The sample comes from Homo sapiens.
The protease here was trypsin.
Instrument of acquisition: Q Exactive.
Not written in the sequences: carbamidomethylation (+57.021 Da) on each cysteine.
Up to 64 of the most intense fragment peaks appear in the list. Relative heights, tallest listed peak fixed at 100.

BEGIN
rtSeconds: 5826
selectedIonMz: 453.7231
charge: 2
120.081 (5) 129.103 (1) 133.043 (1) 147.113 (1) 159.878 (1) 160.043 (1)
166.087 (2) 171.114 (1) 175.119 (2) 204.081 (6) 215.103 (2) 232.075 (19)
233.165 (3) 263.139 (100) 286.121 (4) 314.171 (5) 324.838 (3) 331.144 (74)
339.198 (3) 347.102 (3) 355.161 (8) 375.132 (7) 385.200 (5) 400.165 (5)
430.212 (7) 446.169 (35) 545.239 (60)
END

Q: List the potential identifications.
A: CAVVDVPF (99%)

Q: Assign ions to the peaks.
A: 166.09 [y1+ +F] | 263.14 [y2+ +P] | 232.08 [b2+ +CA] | 331.14 [b3+ +V] | 430.21 [b4+ +V] | 545.24 [b5+ +D] | 133.04 [a1+] | 204.08 [a2+] | 171.11 [internal AV] | 215.10 [internal VD] | 314.17 [internal VVD] | 120.08 [immonium F]